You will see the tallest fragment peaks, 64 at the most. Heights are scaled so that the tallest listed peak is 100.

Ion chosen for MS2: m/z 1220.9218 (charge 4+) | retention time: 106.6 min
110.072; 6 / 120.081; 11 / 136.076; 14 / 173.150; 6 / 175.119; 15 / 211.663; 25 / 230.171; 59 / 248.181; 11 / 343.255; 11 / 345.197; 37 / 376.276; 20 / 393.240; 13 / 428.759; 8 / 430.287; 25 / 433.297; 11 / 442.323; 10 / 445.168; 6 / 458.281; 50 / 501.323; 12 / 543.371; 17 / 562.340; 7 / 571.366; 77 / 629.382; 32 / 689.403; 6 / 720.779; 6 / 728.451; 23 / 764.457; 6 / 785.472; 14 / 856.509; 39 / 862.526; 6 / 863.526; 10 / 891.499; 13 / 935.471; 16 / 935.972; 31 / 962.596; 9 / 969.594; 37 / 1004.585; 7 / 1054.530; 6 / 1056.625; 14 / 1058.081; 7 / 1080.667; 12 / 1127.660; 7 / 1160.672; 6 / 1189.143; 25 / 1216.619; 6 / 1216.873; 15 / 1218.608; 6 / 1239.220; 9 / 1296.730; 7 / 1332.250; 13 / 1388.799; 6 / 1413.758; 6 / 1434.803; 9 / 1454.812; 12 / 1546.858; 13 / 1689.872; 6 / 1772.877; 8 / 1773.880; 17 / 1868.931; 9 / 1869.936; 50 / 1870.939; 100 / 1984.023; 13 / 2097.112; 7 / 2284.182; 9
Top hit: (+229.16)-SIAQVGAISAGNDFEVGQMIADAMDK(+229.16)VGK(+229.16)EGVISLEEGK(+229.16) (0.90)
PTMs: a TMT 6/10/11-plex tag on the N-terminus, a TMT 6/10/11-plex tag on K26, a TMT 6/10/11-plex tag on K29 and a TMT 6/10/11-plex tag on K39
Calculated mass: 4879.6123 Da
Precursor error: +9.4 ppm
Matched intensity: 38%
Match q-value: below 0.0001
Peak annotations:
120.081 Imm-F
230.171 cleaved tag
376.276 y(1)
430.287 b(2)
433.297 y(2)
501.323 b(3)
562.340 y(3)
629.382 b(4)
720.779 y(14)^3
728.451 b(5)
785.472 b(6)
856.509 b(7)
891.499 y(6)
969.594 b(8)
1004.585 y(7)
1056.625 b(9)
1080.667 y(14)^2
1127.660 b(10)
1160.672 y(9)
1239.220 y(17)^2
1296.730 y(18)^2
1332.250 y(19)^2
1388.799 y(20)^2
1413.758 b(13)
1546.858 y(23)^2
1689.872 b(15)

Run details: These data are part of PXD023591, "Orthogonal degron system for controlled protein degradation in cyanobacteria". In terms of species, the sample is from Synechococcus elongatus PCC 7942 = FACHB-805. Recorded for this sample: strain: PCC 7942; method: TMT labelling, nanoLC-MS/MS Q Exactive HF-X, HCD DDA; mixed conditions: uninduced, 2 h induced, 4 h induced degron system (3 replicates each). For digestion, trypsin was used.